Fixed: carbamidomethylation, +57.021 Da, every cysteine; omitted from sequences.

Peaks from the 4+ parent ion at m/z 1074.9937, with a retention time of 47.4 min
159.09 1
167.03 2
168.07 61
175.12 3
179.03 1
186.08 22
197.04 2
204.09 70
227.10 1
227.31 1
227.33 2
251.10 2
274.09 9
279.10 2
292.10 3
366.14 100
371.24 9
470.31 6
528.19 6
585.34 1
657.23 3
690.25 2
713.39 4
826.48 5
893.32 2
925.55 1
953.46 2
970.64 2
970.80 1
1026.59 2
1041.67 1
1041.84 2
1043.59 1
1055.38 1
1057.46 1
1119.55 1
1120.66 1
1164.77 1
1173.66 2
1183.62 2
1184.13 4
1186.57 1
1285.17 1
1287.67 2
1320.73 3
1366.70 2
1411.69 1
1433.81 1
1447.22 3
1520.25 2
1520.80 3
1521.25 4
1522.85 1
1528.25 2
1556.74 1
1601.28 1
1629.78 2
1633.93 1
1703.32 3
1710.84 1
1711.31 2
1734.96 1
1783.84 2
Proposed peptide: VSNQTLSLFFTVLQDVPVR plus an N-glycan near 2134 Da; its composition is open (0.90)
Ion assignments: 168.07: ox HexNAc-2H2O, 175.12: y1, 186.08: ox HexNAc-H2O, 204.09: ox HexNAc, 366.14: ox HexHexNAc, 371.24: y3, 470.31: y4, 528.19: ox Hex2HexNAc, 585.34: y5, 713.39: y6, 826.48: y7, 925.55: y8, 1026.59: y9, 1173.66: y10, 1183.62: Y1^2+, 1184.13: Y1^2+ 13C, 1285.17: Y2^2+, 1320.73: y11, 1433.81: y12, 1447.22: Y4^2+, 1528.25: Y5^2+, 1633.93: y14

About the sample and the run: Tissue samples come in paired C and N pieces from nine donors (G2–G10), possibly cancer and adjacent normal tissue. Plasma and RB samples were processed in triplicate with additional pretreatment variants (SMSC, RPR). Sample details: material: plasma. Digestion enzyme: trypsin. The method of fragmentation was HCD.